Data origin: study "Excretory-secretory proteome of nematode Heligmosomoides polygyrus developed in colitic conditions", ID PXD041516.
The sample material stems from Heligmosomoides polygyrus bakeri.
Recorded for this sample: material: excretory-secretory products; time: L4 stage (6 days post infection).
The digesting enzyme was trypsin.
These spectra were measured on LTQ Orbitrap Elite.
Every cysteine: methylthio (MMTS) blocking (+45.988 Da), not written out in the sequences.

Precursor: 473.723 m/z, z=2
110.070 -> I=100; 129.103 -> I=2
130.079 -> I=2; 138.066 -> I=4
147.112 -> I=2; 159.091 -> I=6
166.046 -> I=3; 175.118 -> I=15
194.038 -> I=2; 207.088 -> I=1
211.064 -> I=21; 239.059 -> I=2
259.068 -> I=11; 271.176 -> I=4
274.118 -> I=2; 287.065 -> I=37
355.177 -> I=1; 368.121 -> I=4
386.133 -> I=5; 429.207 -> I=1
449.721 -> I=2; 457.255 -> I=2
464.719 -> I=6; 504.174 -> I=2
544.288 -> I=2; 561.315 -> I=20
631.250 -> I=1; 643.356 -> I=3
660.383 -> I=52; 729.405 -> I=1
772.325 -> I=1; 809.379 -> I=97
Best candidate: HCVSWIR
Assignment confidence: probable
Modified residues: only the fixed ones; Intensity explained: 89%; Bond coverage: 4 of 6; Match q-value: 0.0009; Protein's organism: Heligmosomoides polygyrus; Measured neutral mass: 945.431 Da
Assigned peaks:
110.070: imm H
159.091: imm W
175.118: y1+
259.068: a2+
271.176: y2-NH3+
274.118: internal SW
287.065: b2+
368.121: b3-H2O+
386.133: b3+
457.255: y3-NH3+
464.719: precursor-H2O++
544.288: y4-NH3+
561.315: y4+
643.356: y5-NH3+
660.383: y5+
772.325: b6+
809.379: y6+